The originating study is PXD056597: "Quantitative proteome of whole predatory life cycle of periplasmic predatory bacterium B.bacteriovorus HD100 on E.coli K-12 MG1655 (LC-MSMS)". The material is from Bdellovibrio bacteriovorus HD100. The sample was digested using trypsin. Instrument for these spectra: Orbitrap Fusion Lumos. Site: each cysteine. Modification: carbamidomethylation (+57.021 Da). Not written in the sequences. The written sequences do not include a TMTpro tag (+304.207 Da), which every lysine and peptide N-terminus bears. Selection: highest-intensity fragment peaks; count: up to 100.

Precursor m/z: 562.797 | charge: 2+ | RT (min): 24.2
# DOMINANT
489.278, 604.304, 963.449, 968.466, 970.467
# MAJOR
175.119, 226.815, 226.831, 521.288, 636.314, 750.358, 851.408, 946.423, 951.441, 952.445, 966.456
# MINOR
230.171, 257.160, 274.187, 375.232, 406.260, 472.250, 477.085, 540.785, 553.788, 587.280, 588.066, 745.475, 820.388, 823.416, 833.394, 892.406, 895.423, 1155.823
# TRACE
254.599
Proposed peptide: TDDNTVR (99%)
Molecular formula: C39[13C]7H78N12[15N]2O18; Matched intensity: 43%; Bonds covered: 6 of 6; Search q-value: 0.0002; Protein match: Uncharacterized protein (Bd1161, Q6MNS6); Protein positions: 135-141; Taxon: Bdellovibrio bacteriovorus; Measured neutral mass: 1123.579 Da
Assigned peaks:
175.119 y1
257.160 y2-17
274.187 y2
375.232 y3
406.260 b1
472.250 y4-17
489.278 y4
521.288 b2
553.788 precursor-18^2+
587.280 y5-17
604.304 y5
636.314 b3
750.358 b4
823.416 a5
833.394 b5-18
851.408 b5